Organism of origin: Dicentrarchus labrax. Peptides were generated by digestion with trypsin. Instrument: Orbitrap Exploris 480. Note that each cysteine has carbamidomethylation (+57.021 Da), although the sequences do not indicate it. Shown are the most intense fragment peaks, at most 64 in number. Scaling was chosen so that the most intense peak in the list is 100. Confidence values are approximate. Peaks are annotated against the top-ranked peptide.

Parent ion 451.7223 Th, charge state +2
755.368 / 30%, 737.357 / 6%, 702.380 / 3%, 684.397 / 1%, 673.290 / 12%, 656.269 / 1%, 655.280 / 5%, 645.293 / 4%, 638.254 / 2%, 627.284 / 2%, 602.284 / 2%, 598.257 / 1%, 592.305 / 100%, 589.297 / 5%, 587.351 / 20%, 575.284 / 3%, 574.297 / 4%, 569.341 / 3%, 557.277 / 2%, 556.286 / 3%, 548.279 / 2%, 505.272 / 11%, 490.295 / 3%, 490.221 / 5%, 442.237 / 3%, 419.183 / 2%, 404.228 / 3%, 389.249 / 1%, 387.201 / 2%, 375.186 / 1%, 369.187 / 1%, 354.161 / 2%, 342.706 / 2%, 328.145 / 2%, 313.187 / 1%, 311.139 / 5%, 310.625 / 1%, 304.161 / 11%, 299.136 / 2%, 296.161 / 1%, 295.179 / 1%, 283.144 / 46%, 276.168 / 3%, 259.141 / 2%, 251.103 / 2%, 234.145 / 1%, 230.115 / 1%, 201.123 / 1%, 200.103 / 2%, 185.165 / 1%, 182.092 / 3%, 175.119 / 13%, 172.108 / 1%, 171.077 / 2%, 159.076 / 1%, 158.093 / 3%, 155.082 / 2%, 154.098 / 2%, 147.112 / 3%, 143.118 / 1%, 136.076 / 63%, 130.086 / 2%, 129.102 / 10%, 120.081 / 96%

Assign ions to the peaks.
175.119 [y1], 276.168 [y2], 404.228 [y3], 505.272 [y4], 592.305 [y5], 755.368 [y6], 311.139 [b2], 627.284 [b5], 158.093 [y1-NH3], 259.141 [y2-NH3], 387.201 [y3-NH3], 574.297 [y5-H2O], 575.284 [y5-NH3], 737.357 [y6-H2O], 283.144 [a2], 230.115 [internal TQ], 251.103 [internal YS], 120.081 [immonium F], 136.076 [immonium Y]

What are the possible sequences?
FYSTQTR (0.99)

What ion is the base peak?
Peak at m/z 592.305, assigned y5: the last 5 residues (STQTR), charge 1+.

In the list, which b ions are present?
b2 and b5.

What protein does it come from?
Pentraxin family member (LOC127373085, A0A8C4HUZ1), residues 56 to 62.

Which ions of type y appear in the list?
y1, y2, y3, y4, y5 and y6.